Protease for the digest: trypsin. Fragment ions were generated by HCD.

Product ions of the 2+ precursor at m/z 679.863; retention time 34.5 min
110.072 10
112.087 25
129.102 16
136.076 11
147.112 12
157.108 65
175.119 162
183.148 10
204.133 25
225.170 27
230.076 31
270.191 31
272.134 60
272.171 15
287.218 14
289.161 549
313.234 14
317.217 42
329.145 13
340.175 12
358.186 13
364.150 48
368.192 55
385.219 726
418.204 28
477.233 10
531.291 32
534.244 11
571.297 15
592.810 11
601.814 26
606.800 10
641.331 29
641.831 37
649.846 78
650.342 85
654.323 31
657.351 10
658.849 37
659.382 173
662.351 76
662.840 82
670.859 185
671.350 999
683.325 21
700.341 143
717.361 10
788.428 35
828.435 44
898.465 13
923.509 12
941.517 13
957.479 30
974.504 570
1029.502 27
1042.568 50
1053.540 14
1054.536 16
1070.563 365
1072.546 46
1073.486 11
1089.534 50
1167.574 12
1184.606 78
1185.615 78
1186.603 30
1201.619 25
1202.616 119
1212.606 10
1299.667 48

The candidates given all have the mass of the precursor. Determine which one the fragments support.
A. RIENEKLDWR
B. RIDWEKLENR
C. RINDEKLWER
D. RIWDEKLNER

B. Matched b and y ions by option: 7 for A, 19 for B, 7 for C and 15 for D.

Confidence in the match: 99%
Labelled peaks: immonium R-NH3 (112.087), y1-H2O (157.108), y1 (175.119), b2 (270.191), y2-NH3 (272.134), y2 (289.161), b3-NH3 (368.192), b3 (385.219), y3 (418.204), y4 (531.291), b4 (571.297), b9 2+ (592.810), y9 2+ (601.814), y5 (659.382), parent-H2O 2+ (670.859), parent-NH3 2+ (671.350), b5 (700.341), y6 (788.428), b6 (828.435), b7-H2O (923.509), b7 (941.517), y7-NH3 (957.479), y7 (974.504), a8 (1042.568), b8-NH3 (1053.540), b8-NH3 isotope (1054.536), b8 (1070.563), y8 (1089.534), b9-NH3 (1167.574), b9 (1184.606), b9 isotope (1185.615), y9 (1202.616)